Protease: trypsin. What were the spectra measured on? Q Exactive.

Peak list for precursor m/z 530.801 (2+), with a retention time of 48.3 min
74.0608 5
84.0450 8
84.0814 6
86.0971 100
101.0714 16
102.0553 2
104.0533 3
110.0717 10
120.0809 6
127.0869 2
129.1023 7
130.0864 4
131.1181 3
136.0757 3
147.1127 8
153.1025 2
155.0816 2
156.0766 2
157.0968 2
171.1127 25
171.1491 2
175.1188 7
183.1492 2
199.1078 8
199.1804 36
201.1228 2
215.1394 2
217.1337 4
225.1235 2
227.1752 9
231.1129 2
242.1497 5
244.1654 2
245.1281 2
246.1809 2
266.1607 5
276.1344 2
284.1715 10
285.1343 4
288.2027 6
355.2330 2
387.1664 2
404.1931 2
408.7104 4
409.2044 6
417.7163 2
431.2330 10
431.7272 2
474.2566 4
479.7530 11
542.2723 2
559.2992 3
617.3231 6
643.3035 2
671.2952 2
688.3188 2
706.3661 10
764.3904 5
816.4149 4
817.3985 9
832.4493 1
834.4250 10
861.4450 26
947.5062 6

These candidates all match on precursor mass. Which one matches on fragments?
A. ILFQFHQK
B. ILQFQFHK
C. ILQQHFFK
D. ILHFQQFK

B, peptide ILQFQFHK. A count of matched b and y ions gives 7 for A, 10 for B, 8 for C and 6 for D.

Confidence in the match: near certain, 99%
Annotation: 86.0971 imm L/I; 199.1804 a2; 101.0714 imm Q; 706.3661 y5; 110.0717 imm H; 834.4250 y6; 284.1715 y2; 817.3985 y6-17; 227.1752 b2; 84.0450 imm Q-17; 147.1127 y1; 129.1023 y1-18; 84.0814 imm K-17; 409.2044 y6-17(2+); 120.0809 imm F; 947.5062 y7; 266.1607 y2-18; 242.1497 int LQ; 130.0864 y1-17; 285.1343 int FH; 474.2566 y7(2+); 559.2992 y4; 355.2330 b3; 542.2723 y4-17; 417.7163 y6(2+); 404.1931 int QFQ; 276.1344 int QF